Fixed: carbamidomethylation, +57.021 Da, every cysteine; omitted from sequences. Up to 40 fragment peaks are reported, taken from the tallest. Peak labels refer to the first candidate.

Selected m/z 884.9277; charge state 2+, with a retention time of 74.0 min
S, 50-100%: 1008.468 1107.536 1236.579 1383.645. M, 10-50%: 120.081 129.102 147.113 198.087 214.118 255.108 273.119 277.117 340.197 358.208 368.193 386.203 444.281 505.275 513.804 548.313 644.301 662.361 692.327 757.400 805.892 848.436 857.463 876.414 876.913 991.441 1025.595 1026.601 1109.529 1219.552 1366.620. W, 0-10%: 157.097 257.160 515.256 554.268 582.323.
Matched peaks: 147.113 y1; 548.313 y5; 662.361 y6; 848.436 y7; 1008.468 y8; 1107.536 y9; 554.268 y9^2; 1236.579 y10; 1383.645 y11; 692.327 y11^2; 805.892 y14^2; 273.119 b4; 386.203 b5; 129.102 y1-H2O; 991.441 y8-NH3; 1219.552 y10-NH3; 1366.620 y11-NH3; 198.087 b3-H2O; 255.108 b4-H2O; 368.193 b5-H2O; 515.256 b6-H2O; 644.301 b7-H2O; 358.208 a5; 876.414 prec-NH3^2; 277.117 internal-FE; 120.081 immonium F; 876.913 prec-NH3^2 isotope
Interpretation: GTGGIFEVCWNSRGTK (prob. 0.99)
Mods: only the fixed ones
Formula: C76H117N23O24S
Monoisotopic mass: 1767.8363 Da
Error: +2.6 ppm
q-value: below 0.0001
Protein: F-box-like/WD repeat-containing protein TBL1XR1 (LOC113492719, A0A7E5VCX7)
Location: 473-488
Taxon: Trichoplusia ni
Measured neutral mass: 1767.841 Da
Stretches of unproven order: G1-T2, S12-T15

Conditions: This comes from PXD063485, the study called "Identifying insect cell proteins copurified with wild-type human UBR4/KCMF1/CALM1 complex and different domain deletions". The sample originates from Trichoplusia ni. Recorded for this sample: strain: High Five cells; material: purified recombinant human UBR4/KCMF1/CALM1 complex with copurified insect proteins; extract: HisTrap affinity and size-exclusion purification. Digestion of the proteins employed trypsin. Spectra were acquired by HCD fragmentation; the instrument was Orbitrap Exploris 480.